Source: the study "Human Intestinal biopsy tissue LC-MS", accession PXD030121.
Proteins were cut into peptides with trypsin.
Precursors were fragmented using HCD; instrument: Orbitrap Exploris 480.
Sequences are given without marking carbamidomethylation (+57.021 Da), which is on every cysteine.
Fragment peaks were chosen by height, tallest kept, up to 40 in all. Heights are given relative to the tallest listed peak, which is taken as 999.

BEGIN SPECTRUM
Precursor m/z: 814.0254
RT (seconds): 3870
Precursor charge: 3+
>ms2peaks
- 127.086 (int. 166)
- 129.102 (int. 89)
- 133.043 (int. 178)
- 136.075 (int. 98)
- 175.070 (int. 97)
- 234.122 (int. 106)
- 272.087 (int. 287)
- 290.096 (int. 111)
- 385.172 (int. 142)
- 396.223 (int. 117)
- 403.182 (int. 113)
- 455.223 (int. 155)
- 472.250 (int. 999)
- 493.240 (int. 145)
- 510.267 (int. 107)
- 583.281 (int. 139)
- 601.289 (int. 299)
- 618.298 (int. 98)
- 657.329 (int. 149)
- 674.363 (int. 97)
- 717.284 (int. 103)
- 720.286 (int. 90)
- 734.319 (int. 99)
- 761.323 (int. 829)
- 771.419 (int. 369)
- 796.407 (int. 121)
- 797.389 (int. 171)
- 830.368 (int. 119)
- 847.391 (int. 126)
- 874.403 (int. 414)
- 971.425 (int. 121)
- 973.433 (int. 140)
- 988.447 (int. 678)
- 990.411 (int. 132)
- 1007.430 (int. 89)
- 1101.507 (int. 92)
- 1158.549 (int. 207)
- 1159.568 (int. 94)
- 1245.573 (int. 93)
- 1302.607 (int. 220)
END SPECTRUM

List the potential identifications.
DSSLCK[Carbamyl]LCMGSGLNLCEPNNK [probable]

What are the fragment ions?
129.102 [y(1)-H2O] | 133.043 [immonium C(cam)] | 175.070 [a(2)] | 272.087 [b(3)-H2O] | 290.096 [b(3)] | 385.172 [b(4)-H2O] | 403.182 [b(4)] | 455.223 [y(4)-NH3] | 472.250 [y(4)] | 583.281 [y(5)-H2O] | 601.289 [y(5)] | 717.284 [b(6)-NH3] | 734.319 [b(6)] | 761.323 [y(6)] | 830.368 [b(7)-NH3] | 847.391 [b(7)] | 874.403 [y(7)] | 971.425 [y(8)-NH3] | 988.447 [y(8)] | 990.411 [b(8)-NH3] | 1007.430 [b(8)] | 1158.549 [y(10)] | 1245.573 [y(11)] | 1302.607 [y(12)]

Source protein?
Serotransferrin (TF, P02787), residues 510 to 530.

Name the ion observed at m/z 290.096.
The peak at m/z 290.096 belongs to b(3), i.e. the first 3 residues (DSS), charge 1+.

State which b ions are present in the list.
b3, b4, b6, b7 and b8.

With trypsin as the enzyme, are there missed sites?
Count: 0.